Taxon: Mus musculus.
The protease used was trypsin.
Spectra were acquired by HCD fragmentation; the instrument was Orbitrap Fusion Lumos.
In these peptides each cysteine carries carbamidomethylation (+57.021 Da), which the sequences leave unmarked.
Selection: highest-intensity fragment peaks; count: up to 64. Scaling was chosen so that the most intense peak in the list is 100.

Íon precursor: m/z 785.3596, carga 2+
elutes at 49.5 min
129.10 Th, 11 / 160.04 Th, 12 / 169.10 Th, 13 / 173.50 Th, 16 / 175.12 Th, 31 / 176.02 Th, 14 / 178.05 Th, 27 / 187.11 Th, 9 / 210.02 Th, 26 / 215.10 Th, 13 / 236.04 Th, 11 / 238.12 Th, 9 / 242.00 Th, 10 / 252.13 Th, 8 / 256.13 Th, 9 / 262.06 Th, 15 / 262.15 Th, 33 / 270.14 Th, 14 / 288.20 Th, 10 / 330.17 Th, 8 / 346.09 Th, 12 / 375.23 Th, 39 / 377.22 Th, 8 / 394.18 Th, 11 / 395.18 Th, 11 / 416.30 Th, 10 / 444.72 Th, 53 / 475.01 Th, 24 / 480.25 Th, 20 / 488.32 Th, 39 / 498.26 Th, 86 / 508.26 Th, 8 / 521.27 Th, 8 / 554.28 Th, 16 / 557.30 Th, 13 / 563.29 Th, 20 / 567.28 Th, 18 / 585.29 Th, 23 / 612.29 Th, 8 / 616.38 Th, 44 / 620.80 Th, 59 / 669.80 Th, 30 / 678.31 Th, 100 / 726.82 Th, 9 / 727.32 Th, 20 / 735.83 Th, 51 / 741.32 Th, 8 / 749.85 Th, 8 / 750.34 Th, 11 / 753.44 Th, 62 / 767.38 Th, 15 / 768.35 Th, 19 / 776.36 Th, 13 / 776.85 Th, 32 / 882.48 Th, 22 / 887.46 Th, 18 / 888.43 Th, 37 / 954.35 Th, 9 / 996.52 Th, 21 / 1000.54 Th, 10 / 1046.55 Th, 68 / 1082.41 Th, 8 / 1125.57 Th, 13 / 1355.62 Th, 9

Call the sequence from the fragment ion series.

Precursor at m/z 785.3596 and 2+, hence neutral mass 1568.705 Da.

With water plus a proton (19.018) as the starting point, the y ladder from the C-terminus reads:
y1 175.12: +156.10 = R
y2 288.20: +113.08 = L/I
y3 375.23: +87.03 = S
y4 488.32: +113.09 = L/I
y5 616.38: +128.06 = Q
y6 753.44: +137.06 = H
y7 882.48: +129.04 = E
y8 996.52: +114.04 = N
y9 1125.57: +129.05 = E
y11 1355.62: +230.05 = a gap consistent with D + D
Step from the last y ion to MH+: 214.09 = tentatively D + V, order unknown

b series from the N-terminal end, starting value H+ (1.007):
b2 215.10: +214.09 = tentatively D + V, order unknown
b(n) 954.35: +739.25 = a stretch that the mass alone does not identify
b(n) 1082.41: +128.06 = Q

From these steps alone: [214.09 Da][230.05 Da]ENEHQLSLR. Mass does not tell L from I, so L stands for either.

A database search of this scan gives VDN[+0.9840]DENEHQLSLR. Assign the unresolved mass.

Gap 214.09 -> VD (214.095)
Gap 230.05 -> N[+0.9840]D (230.054)
Calculated mass 1568.707 Da; observed 1568.705 Da.

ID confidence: high
Assigned peaks: 678.31 (y11++), 753.44 (y6), 620.80 (y10++), 735.83 (y12++), 616.38 (y5), 375.23 (y3), 488.32 (y4), 776.85 (parent-NH3++), 175.12 (y1), 669.80 (y11-NH3++), 882.48 (y7), 996.52 (y8), 727.32 (y12-NH3++), 563.29 (y9++), 554.28 (y9-H2O++), 215.10 (b2), 1125.57 (y9), 346.09 (internal DN[+0.9840]D), 288.20 (y2), 1355.62 (y11), 726.82 (y12-H2O++), 187.11 (a2), 954.35 (b8), 377.22 (y6++), 1082.41 (b9), 612.29 (y10-NH3++)